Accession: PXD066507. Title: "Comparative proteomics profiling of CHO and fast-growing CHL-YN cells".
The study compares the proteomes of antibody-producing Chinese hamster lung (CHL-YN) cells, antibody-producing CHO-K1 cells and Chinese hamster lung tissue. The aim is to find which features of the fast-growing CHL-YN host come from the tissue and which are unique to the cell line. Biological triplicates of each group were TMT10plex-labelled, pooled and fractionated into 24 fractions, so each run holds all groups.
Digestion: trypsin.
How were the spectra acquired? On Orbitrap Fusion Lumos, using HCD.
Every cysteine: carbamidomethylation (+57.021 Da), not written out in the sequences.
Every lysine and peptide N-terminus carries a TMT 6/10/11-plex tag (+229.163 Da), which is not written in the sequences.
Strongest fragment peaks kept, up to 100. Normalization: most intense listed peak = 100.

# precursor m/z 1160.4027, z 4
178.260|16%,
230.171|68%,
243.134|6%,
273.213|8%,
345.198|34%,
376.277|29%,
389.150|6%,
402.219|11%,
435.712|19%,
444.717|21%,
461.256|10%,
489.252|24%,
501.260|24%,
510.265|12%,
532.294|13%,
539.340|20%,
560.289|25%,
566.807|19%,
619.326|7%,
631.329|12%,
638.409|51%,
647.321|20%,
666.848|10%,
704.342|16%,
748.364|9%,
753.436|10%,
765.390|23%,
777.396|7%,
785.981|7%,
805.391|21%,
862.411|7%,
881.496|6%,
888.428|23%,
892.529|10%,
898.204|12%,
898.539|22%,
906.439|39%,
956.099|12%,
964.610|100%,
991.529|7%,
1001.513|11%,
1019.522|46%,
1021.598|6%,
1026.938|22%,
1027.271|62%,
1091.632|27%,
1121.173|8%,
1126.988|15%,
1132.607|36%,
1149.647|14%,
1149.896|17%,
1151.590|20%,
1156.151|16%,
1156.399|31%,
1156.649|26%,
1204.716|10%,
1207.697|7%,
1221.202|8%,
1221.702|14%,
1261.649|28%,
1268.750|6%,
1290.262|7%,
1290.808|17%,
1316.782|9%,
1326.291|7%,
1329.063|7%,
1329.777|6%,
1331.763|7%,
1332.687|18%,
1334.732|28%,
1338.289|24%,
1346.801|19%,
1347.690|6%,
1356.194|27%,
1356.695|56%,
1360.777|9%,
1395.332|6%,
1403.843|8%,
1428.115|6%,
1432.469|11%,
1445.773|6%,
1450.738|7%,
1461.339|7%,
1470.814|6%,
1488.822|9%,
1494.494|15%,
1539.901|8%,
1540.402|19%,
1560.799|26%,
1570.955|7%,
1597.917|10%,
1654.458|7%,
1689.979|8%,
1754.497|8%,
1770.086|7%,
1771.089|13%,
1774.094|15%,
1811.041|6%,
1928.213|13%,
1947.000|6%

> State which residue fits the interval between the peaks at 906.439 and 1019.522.
The two peaks differ by 113.083; this matches leucine or isoleucine (L/I), residue mass 113.084.

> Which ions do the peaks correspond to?
376.277  y1
539.340  y2
638.409  y3
753.436  y4
881.496  y5
1091.632  y7
1204.716  y8
1570.955  y11
785.981  y11^2
1928.213  y12
964.610  y12^2
1121.173  y15^2
1346.801  y19^2
898.204  y19^3
1539.901  y22^2
1026.938  y22^3
345.198  b1
402.219  b2
489.252  b3
560.289  b4
647.321  b5
704.342  b6
805.391  b7
906.439  b8
1019.522  b9
1132.607  b10
1261.649  b11
1332.687  b12
1445.773  b13
1560.799  b14
1947.000  b17
1356.194  b24^2
956.099  y12-17^2
1338.289  y19-17^2
888.428  b8-18
1001.513  b9-18
1347.690  b24-17^2
461.256  a3
532.294  a4
619.326  a5
777.396  a7
991.529  a9
1156.151  prec-17^4
243.134  internal-LE
389.150  internal-LDC
230.171  whole tag
898.539  y19^3 isotope
1027.271  y22^3 isotope
1156.399  prec-17^4 isotope
1156.649  prec-17^4 2nd isotope
1356.695  b24^2 isotope
1540.402  y22^2 isotope

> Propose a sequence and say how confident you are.
DGSASGTTLLEALDCILPPTRPTDKPLRLPLQDVYK, near certain, 99%

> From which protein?
Elongation factor 1-alpha 1 (EEF1A1, P62629), residues 220 to 255; the same sequence is also encoded elsewhere (other genes: 3).

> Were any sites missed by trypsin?
1 found, after R28.

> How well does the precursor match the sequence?
Theoretical m/z = 1160.4001, thus error = +2.3 ppm.